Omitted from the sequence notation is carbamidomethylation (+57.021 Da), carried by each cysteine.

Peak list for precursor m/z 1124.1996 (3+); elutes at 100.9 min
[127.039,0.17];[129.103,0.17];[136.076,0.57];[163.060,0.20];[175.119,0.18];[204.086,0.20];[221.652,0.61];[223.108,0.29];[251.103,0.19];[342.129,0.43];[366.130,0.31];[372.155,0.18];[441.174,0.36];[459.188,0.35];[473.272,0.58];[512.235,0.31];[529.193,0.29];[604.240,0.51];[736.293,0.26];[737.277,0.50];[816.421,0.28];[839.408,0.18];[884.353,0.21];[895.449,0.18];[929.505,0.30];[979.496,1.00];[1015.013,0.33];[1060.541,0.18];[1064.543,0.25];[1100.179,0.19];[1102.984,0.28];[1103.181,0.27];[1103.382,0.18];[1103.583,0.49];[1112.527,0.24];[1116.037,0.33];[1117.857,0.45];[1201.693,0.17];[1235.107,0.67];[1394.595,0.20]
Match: QPYSYDFPEDVAPALGTSFSHMLGATNPTQK as its M+1 isotope [90%]
Mods: none | Explained intensity: 65% | Source protein: Complement C2 (C2, P06681) | Protein positions: 206-236
Identified fragments: y19++ at 979.496; y24++ at 1235.107; y4 at 473.272; imm. Y at 136.076; b6-NH3 at 737.277; precursor-H2O+++ at 1117.857; PED internal at 342.129; b4-NH3 at 459.188; y20++ at 1015.013; PEDVA internal at 512.235; SYD internal at 366.130; y9 at 929.505; YSYD internal at 529.193; YS-CO internal at 223.108; y8 at 816.421; b6-H2O at 736.293; y21++ at 1064.543; b7-NH3 at 884.353; b12-H2O at 1394.595; YS internal at 251.103; y17++ at 895.449; y10 at 1060.541; b3-NH3 at 372.155; y1-H2O at 129.103

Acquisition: Source organism: Homo sapiens. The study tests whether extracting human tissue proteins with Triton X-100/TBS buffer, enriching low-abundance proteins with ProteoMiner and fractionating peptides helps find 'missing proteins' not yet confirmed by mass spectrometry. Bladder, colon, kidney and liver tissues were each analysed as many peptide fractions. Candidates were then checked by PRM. Experimental condition: material: bladder tissue; method: LC-MS/MS, Q Exactive HF. Protease used: trypsin. Precursor fragmentation: HCD.